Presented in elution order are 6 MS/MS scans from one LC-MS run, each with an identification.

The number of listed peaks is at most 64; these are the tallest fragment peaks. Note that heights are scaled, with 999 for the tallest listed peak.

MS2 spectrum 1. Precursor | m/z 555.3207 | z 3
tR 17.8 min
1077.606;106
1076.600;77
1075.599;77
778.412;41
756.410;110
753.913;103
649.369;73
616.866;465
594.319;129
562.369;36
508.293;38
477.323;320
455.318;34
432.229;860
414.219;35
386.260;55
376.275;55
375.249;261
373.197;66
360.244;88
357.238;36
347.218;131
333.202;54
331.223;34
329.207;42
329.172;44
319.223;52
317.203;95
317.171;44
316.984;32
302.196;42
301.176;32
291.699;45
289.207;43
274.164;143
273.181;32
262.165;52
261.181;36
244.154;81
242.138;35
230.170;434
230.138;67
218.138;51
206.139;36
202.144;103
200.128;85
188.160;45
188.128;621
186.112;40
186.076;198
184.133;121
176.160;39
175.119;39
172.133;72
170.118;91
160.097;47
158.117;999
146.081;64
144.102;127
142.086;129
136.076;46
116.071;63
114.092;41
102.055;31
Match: (+229.16)-SDPK(+229.16)EGDTK(+229.16), high, 98%
PTMs: a TMT 6/10/11-plex tag on the N-terminus, a TMT 6/10/11-plex tag on K4 and a TMT 6/10/11-plex tag on K9; Molecular formula: C63[13C]12H125N14[15N]3O24; Observed mass: 1662.940 Da
Fragment assignments:
* 432.23 = b2
* 616.87 = y7²⁺
* 230.17 = cleaved tag
* 477.32 = y2
* 594.32 = b7²⁺
* 756.41 = int. PK(+229.16)EGD
* 317.20 = b1
* 649.37 = y4
* 376.28 = y1
* 289.21 = a1
* 778.41 = y5
* 508.29 = b5²⁺
* 414.22 = b2-H2O
* 102.06 = imm E

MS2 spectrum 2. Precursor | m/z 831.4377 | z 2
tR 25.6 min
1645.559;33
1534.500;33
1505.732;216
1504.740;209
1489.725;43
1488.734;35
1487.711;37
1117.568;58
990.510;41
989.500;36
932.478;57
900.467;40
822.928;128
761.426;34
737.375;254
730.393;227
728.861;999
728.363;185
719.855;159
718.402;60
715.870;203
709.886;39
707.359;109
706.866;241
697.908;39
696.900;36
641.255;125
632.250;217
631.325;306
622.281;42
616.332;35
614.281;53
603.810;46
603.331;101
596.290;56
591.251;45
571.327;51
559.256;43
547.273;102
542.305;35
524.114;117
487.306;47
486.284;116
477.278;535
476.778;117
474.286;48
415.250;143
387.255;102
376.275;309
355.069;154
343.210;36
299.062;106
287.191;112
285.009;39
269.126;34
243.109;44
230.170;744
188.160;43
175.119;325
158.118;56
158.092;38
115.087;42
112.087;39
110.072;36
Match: (+229.16)-GQSEVSTAQLQER, high, 99%
PTMs: a TMT 6/10/11-plex tag on the N-terminus; Molecular formula: C65[13C]4H117N20[15N]O26; Protein: Growth arrest-specific protein 6 (Gas6, Q61592); Location: 591-603; Observed mass: 1660.861 Da
Fragment assignments:
* 230.17 = cleaved tag
* 175.12 = y1
* 631.33 = b4
* 730.39 = b5
* 415.25 = b2
* 822.93 = prec-NH3²⁺
* 287.19 = b1
* 387.26 = a2
* 603.33 = a4
* 1117.57 = b9
* 932.48 = y8
* 474.29 = a3
* 990.51 = b8 isotope
* 900.47 = b7-H2O
* 112.09 = imm R-NH3
* 158.09 = y1-NH3
* 989.50 = b8

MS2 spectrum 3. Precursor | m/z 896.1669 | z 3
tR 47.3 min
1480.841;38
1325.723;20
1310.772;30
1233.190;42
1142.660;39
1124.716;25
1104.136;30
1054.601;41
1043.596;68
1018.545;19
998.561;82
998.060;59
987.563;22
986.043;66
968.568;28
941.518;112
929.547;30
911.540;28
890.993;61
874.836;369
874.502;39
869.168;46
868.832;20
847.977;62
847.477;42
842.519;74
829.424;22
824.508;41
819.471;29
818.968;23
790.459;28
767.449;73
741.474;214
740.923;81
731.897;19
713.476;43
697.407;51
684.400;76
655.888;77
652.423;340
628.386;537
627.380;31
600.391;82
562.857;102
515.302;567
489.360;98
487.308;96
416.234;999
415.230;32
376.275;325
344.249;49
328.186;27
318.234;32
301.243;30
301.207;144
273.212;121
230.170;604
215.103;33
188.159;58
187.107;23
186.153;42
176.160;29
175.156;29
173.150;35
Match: (+229.16)-ADVIITSGGVSM(+15.99)GEK(+229.16)DYLK(+229.16), high, 99%
PTMs: a TMT 6/10/11-plex tag on the N-terminus, oxidation on M12, a TMT 6/10/11-plex tag on K15 and a TMT 6/10/11-plex tag on K19; Molecular formula: C110[13C]12H203N24[15N]3O37S; Protein: Gephyrin (Gphn, Q8BUV3); Location: 598-616; Observed mass: 2685.479 Da
Fragment assignments:
* 416.23 = b2
* 230.17 = cleaved tag
* 515.30 = b3
* 628.39 = b4
* 874.84 = prec-CH4SO³⁺
* 652.42 = y3
* 376.28 = y1
* 741.47 = b5
* 301.21 = b1
* 273.21 = a1
* 562.86 = y5²⁺
* 489.36 = y2
* 487.31 = a3
* 600.39 = a4
* 655.89 = y7²⁺
* 842.52 = b6
* 767.45 = y4
* 1043.60 = b9
* 713.48 = a5
* 824.51 = b6-H2O
* 1142.66 = b10
* 1480.84 = y9-CH4SO
* 215.10 = int. DV
* 627.38 = y6²⁺
* 929.55 = b7
* 1310.77 = y7
* 911.54 = b7-H2O
* 968.57 = b8-H2O
* 328.19 = int. DVI
* 1124.72 = y5
* 187.11 = int. VS

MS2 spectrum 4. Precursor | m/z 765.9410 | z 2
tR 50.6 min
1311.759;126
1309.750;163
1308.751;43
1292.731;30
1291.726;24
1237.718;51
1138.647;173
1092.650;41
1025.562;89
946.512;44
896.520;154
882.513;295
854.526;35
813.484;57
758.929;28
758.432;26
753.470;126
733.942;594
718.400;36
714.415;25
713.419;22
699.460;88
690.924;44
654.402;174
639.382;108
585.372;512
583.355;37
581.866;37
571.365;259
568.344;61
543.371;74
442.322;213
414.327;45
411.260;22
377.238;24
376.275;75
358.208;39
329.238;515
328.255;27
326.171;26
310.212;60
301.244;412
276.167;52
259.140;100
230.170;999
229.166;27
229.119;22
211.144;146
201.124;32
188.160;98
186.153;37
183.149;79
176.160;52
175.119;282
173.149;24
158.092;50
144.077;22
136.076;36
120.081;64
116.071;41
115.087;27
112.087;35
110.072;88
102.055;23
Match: (+229.16)-VLEM(+15.99)VEPLVTR, high, 99%
PTMs: a TMT 6/10/11-plex tag on the N-terminus and oxidation on M4; Molecular formula: C65[13C]4H120N15[15N]O20S; Protein: Apolipoprotein C-IV (Apoc4, Q61268); Location: 51-61; Observed mass: 1529.867 Da
Fragment assignments:
* 230.17 = cleaved tag
* 733.94 = prec-CH4SO²⁺
* 329.24 = b1
* 585.37 = y5
* 301.24 = a1
* 882.51 = b6-CH4SO
* 175.12 = y1
* 571.37 = b3
* 442.32 = b2
* 654.40 = b4-CH4SO
* 1138.65 = b8-H2O
* 896.52 = y8-CH4SO
* 211.14 = int. PL
* 753.47 = b5-CH4SO
* 259.14 = y2-NH3
* 1025.56 = b7-H2O
* 183.15 = int. PL-CO
* 543.37 = a3
* 568.34 = y5-NH3
* 310.21 = int. PLV
* 813.48 = y7
* 276.17 = y2
* 158.09 = y1-NH3
* 414.33 = a2
* 946.51 = b6
* 1092.65 = b8-CH4SO
* 358.21 = y3-NH3
* 718.40 = b4
* 112.09 = imm R-NH3
* 201.12 = int. VT
* 326.17 = int. VEP
* 714.42 = y6
* 102.06 = imm E
* 411.26 = int. PLVT
* 229.12 = int. VE

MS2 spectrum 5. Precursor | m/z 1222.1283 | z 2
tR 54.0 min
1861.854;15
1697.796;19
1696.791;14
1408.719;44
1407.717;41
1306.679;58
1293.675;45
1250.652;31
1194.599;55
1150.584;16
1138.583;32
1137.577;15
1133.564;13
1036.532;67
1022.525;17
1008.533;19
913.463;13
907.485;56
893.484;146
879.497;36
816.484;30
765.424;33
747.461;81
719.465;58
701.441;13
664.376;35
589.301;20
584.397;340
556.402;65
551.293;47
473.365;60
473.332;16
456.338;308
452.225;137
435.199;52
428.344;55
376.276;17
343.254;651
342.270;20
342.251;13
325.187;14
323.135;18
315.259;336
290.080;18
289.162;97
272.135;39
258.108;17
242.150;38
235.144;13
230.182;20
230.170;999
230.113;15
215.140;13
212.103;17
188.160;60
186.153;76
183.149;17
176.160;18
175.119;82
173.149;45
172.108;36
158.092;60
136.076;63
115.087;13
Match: (+229.16)-LLQYC(+57.02)ETGVQEGATLVYGGR, high, 99%
PTMs: a TMT 6/10/11-plex tag on the N-terminus and carbamidomethylation on C5; Molecular formula: C104[13C]4H172N27[15N]O34S; Protein: Mitochondrial 10-formyltetrahydrofolate dehydrogenase (Aldh1l2, Q8K009); Location: 779-798; Observed mass: 2442.242 Da
Fragment assignments:
* 230.17 = cleaved tag
* 343.25 = b1
* 584.40 = b3
* 315.26 = a1
* 456.34 = b2
* 893.48 = y9
* 452.23 = y4
* 289.16 = y3
* 175.12 = y1
* 747.46 = b4
* 1036.53 = b6
* 556.40 = a3
* 136.08 = imm Y
* 158.09 = y1-NH3
* 1306.68 = y13
* 719.47 = a4
* 907.49 = b5
* 428.34 = a2
* 1194.60 = b8
* 435.20 = y4-NH3
* 551.29 = y5
* 1293.68 = b9
* 1408.72 = y14 isotope
* 1407.72 = y14
* 272.14 = y3-NH3
* 242.15 = int. LQ
* 879.50 = a5
* 664.38 = y6
* 765.42 = y7
* 1008.53 = a6
* 1697.80 = y16 isotope
* 290.08 = int. C(+57.02)E
* 1022.53 = y10
* 212.10 = int. GAT-H2O
* 258.11 = int. QE
* 1150.58 = y11
* 230.11 = int. GAT
* 1137.58 = b7
* 1696.79 = y16
* 215.14 = int. TL
* 1133.56 = y11-NH3

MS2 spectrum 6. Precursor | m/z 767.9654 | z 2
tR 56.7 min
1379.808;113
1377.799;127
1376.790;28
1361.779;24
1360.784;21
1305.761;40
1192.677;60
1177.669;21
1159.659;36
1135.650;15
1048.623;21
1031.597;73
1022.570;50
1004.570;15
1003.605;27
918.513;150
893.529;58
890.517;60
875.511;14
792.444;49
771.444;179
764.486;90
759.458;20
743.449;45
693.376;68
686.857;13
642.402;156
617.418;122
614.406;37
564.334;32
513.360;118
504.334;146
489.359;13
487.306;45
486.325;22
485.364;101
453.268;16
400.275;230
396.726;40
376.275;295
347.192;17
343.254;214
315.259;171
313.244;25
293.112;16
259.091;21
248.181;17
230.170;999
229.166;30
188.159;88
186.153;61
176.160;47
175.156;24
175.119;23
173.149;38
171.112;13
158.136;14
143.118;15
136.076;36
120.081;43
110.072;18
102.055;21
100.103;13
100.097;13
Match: (+229.16)-LGLEEFLQK(+229.16), high, 99%
PTMs: a TMT 6/10/11-plex tag on the N-terminus and a TMT 6/10/11-plex tag on K9; Molecular formula: C66[13C]8H121N13[15N]2O19; Protein: Formin-like protein 3 (Fmnl3, Q6ZPF4); Location: 350-358; Observed mass: 1533.916 Da
Fragment assignments:
* 230.17 = cleaved tag
* 376.28 = y1
* 400.28 = b2
* 343.25 = b1
* 771.44 = b5
* 315.26 = a1
* 642.40 = b4
* 918.51 = b6
* 504.33 = y2
* 617.42 = y3
* 513.36 = b3
* 485.36 = a3
* 764.49 = y4
* 1031.60 = b7
* 1192.68 = y8
* 890.52 = a6
* 893.53 = y5
* 1022.57 = y6
* 487.31 = y2-NH3
* 743.45 = a5
* 120.08 = imm F
* 614.41 = a4
* 1159.66 = b8
* 1003.61 = a7
* 486.33 = y2-H2O
* 102.06 = imm E
* 259.09 = int. EE
* 759.46 = prec-NH3²⁺
* 1135.65 = y7
* 143.12 = int. GL-CO
* 875.51 = y5-H2O
* 171.11 = int. GL

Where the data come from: The sample was taken from Mus musculus. Sample details: strain: C57BL/6 background; material: tibialis anterior muscle; health: mixed: healthy and Duchenne muscular dystrophy models; multiplexed genotypes: wild type, mdx, mdx52 (3 mice each); fraction: IEF fraction 51. The peptides result from digestion with trypsin. Acquisition: HCD on Q Exactive.